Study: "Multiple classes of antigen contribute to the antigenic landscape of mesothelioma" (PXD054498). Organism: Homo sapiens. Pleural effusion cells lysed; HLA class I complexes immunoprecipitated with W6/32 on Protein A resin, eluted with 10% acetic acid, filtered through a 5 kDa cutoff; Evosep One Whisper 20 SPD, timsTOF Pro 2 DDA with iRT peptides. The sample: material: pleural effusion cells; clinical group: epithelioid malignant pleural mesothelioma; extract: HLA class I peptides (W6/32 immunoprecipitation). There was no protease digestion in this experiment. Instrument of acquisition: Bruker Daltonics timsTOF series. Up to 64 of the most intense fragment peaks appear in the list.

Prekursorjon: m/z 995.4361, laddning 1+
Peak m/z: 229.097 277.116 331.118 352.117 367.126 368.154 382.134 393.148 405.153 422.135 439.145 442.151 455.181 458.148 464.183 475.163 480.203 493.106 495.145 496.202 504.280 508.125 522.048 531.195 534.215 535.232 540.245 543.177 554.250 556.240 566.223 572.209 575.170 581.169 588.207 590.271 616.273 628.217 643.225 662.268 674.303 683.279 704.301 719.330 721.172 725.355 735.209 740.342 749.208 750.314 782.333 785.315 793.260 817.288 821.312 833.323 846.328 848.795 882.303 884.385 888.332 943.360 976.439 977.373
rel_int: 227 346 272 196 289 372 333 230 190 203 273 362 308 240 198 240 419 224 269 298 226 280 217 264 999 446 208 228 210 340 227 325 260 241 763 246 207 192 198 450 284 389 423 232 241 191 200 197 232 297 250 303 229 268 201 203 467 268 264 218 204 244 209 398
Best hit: FEEQGASDL, strong, 90%
Modified residues: none; Formula: C42H62N10O18; Calculated monoisotopic mass: 994.4244 Da; Error: +4.5 ppm; Backbone bonds with an ion: 4 of 8; Protein's organism: Homo sapiens; Residues the ladder does not order: F1-E2, G5-A6, S7-L9
Identified fragments: b2 (277.116); b4 (534.215); y6 (590.271); b6 (662.268); y7 (719.330); b8-H2O (846.328)